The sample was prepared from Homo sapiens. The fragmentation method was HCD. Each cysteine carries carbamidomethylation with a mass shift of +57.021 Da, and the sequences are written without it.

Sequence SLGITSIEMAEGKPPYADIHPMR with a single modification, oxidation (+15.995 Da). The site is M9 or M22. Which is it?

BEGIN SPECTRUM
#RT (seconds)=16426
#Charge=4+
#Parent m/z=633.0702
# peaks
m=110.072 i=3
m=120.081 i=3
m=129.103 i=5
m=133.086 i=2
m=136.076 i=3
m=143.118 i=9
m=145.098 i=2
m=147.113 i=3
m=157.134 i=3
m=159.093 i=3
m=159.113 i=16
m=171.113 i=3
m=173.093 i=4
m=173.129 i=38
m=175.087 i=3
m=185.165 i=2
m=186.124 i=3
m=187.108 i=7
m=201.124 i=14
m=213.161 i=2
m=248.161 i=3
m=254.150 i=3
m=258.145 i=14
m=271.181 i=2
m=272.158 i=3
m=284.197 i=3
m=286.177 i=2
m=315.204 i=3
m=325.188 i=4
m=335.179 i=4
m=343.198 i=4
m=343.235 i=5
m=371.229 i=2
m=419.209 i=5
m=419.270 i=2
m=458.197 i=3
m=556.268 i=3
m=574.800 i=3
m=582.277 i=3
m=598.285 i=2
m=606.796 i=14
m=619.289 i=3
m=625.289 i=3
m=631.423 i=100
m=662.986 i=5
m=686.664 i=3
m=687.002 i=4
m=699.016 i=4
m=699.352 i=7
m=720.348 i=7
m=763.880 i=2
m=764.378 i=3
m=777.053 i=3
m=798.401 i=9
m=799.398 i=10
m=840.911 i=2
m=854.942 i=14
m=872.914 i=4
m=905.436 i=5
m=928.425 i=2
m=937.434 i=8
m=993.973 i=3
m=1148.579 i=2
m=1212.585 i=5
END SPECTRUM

A modification at M22 accounts for y(10)^2 at 606.796, y(12)^2 at 699.352 and y(14)^2 at 799.398, whereas one at M9 does not. The site is M22, and the peptide is written SLGITSIEMAEGKPPYADIHPM[Oxidation]R.

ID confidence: 0.99
What each peak is: imm H = 110.072; imm Y = 136.076; a(2) = 173.129; b(2) = 201.124; b(3) = 258.145; internal-LGI = 284.197; y(5)^2 = 335.179; a(4) = 343.235; b(4) = 371.229; y(3) = 419.209; y(4) = 556.268; y(10)-CH4SO^2 = 574.800; y(10)-NH3^2 = 598.285; y(10)^2 = 606.796; y(18)^3 = 686.664; y(18)^3 M+1 = 687.002; y(12)^2 = 699.352; y(19)^3 = 720.348; y(13)^2 = 763.880; y(13)^2 M+1 = 764.378; y(21)^3 = 777.053; y(14)^2 = 799.398; y(10)-CH4SO = 1148.579; y(10) = 1212.585